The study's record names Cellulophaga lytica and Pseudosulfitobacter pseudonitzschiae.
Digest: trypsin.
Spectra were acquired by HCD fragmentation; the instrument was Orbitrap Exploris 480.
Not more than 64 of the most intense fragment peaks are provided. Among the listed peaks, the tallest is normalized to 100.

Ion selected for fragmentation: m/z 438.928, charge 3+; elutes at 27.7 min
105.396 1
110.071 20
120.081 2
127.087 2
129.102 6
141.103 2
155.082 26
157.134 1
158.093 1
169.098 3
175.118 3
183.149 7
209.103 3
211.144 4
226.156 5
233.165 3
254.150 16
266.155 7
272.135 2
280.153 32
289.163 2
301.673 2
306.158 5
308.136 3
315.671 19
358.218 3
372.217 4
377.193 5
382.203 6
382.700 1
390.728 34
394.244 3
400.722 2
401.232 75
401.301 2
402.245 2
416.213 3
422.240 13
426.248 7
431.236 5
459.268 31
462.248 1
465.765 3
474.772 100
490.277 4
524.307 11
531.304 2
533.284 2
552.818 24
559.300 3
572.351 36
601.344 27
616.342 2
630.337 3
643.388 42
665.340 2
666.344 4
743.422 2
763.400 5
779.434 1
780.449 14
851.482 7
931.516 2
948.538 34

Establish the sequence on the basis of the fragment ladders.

The precursor is at m/z 438.928, its charge is 3+, and its neutral mass is 1313.762 Da.

y series | from C-terminus | start H2O + H+ (19.018):
y1 175.118: +156.100 = R
y2 289.163: +114.045 = N
y3 402.245: +113.082 = L/I
y4 459.268: +57.023 = G
y5 572.351: +113.083 = L/I
y6 643.388: +71.037 = A
y7 780.449: +137.061 = H
y8 851.482: +71.033 = A
y9 948.538: +97.056 = P
Going from the last y ion to the whole peptide (MH+): 366.23 = a gap of unknown composition

With a proton (1.007) as the starting point, the b ladder from the N-terminus reads:
b2 211.144: +210.137 = possibly L/I + P
b? 743.422: +532.278 = a gap of unknown composition

b 211.144 plus y 948.538 differs from the neutral mass plus two protons by 156.09 = possibly R, or G + V

That gives [210.137][156.09]PAHALGLNR; these steps do not settle the rest. Leu and Ile weigh the same, so both are written L.

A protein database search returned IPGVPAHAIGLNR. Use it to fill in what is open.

- IP: calculated 210.137, observed 210.137
- GV: calculated 156.090, observed 156.09
Calculated mass 1313.757 Da; observed 1313.762 Da.

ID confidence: near certain, 99%
Fragment matches: 175.118 -> y1, 289.163 -> y2, 402.245 -> y3, 459.268 -> y4, 572.351 -> y5, 643.388 -> y6, 780.449 -> y7, 390.728 -> y7(2+), 851.482 -> y8, 426.248 -> y8(2+), 948.538 -> y9, 474.772 -> y9(2+), 524.307 -> y10(2+), 552.818 -> y11(2+), 601.344 -> y12(2+), 401.232 -> y12(3+), 211.144 -> b2, 743.422 -> b8, 372.217 -> b8(2+), 158.093 -> y1-NH3, 272.135 -> y2-NH3, 931.516 -> y9-NH3, 183.149 -> a2, 127.087 -> int PG-CO, 141.103 -> int PA-CO, 155.082 -> int PG, 169.098 -> int PA, 209.103 -> int AH, 254.150 -> int PGV, 306.158 -> int PAH, 377.193 -> int PAHA, 422.240 -> int PGVPA, 490.277 -> int PAHAI, 559.300 -> int PGVPAH, 110.071 -> imm H